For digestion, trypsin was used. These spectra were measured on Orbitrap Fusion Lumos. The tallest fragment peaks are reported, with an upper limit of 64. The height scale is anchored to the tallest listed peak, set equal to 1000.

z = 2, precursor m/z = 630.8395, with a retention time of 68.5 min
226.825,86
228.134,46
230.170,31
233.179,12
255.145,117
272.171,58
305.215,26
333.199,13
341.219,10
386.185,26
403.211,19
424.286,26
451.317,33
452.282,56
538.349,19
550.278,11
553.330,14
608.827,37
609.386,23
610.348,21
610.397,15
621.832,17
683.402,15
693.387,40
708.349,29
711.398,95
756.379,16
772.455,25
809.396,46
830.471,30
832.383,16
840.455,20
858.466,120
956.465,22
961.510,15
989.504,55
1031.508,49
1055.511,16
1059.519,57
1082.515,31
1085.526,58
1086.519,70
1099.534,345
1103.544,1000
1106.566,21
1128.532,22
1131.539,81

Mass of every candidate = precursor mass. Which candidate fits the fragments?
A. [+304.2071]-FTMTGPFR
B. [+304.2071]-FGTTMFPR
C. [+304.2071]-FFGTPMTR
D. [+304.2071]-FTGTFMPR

Best fit: D
b and y ions that find a matching peak: 4 for A, 7 for B, 2 for C and 11 for D.

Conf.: 0.99
Annotated peaks:
ion	m/z
b5	858.466
y2-NH3	255.145
b4	711.398
y2	272.171
b1	452.282
b6	989.504
y7	809.396
b4-H2O	693.387
a5	830.471
y6	708.349
y3-NH3	386.185
a1	424.286
tag ion	305.215
b3	610.348
b5-H2O	840.455
y3	403.211
prec-H2O^2	621.832
a4	683.402
a6	961.510
b2	553.330
y4	550.278